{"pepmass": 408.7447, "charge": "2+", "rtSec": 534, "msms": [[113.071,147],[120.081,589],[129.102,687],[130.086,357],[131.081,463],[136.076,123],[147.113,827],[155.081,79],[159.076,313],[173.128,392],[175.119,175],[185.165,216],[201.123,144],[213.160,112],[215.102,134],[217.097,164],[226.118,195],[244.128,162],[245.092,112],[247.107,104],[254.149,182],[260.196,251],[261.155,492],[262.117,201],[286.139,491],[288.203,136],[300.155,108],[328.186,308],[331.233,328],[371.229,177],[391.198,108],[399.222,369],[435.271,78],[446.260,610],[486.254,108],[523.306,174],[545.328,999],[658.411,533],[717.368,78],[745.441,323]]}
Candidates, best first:
  ASLVDAIK (confidence 0.99)
Molecular formula: C36H65N9O12 | Theoretical neutral mass: 815.4753 Da | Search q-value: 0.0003 | Observed mass: 815.475 Da
Matched peaks: y5 545.328, y1 147.113, y1-H2O 129.102, y4 446.260, y6 658.411, internal VDA 286.139, a2 131.081, internal SL-CO 173.128, internal LVDA 399.222, y1-NH3 130.086, y3 331.233, y7 745.441, b2 159.076, internal LVD 328.186, y2 260.196, internal LV-CO 185.165, b3-H2O 254.149, b4 371.229, internal SL 201.123, internal VD 215.102, internal LV 213.160, internal DAI 300.155, b5 486.254

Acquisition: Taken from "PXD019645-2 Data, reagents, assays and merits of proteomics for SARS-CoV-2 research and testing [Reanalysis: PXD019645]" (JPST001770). The digestion used trypsin. Source instrument: Orbitrap Fusion Lumos.